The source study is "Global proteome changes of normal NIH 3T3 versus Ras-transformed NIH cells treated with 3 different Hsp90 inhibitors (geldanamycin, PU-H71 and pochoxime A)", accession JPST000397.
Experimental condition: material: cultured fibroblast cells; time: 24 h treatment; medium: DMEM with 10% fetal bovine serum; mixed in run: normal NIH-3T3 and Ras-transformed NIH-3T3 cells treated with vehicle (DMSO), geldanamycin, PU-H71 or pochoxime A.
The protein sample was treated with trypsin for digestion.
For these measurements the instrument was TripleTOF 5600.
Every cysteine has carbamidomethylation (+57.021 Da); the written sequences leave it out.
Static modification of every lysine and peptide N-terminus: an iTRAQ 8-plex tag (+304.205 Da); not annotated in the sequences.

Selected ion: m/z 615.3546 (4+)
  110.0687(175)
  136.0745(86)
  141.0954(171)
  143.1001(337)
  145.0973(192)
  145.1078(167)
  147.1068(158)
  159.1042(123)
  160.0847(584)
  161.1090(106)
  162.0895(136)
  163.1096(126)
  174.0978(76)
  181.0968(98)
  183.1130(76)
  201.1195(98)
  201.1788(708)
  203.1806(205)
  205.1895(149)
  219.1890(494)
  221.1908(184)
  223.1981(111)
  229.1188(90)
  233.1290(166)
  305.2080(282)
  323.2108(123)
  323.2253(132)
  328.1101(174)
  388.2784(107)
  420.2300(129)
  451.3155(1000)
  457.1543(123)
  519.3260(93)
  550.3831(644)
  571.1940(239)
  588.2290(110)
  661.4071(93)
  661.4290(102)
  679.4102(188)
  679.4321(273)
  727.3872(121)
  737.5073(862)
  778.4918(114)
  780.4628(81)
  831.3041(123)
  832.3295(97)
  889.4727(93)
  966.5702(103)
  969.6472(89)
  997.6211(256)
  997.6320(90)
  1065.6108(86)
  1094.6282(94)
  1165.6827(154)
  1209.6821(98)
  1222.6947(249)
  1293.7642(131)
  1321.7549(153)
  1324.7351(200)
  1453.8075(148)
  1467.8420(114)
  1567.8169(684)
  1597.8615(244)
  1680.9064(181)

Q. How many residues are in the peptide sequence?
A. Residues: 13.

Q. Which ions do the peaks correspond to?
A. imm. Y at 136.0745, internal PDD at 328.1101, y_1 at 451.3155, internal PDDE at 457.1543, y_2 at 550.3831, internal PDDEN at 571.1940, internal PYPDD at 588.2290, y_3-H2O at 661.4290, y_3 at 679.4321, b_7^2+ at 727.3872, b_1 at 737.5073, y_4 at 778.4918, a_3 at 969.6472, b_3 at 997.6320, b_6 at 1324.7351, b_8 at 1567.8169, b_9 at 1680.9064

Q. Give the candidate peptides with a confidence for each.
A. KPYPDDENLVEVK - fairly confident, 90%; or DNKQAGVFEPTIVK - doubtful, 5%
The evidence is split between these peptides.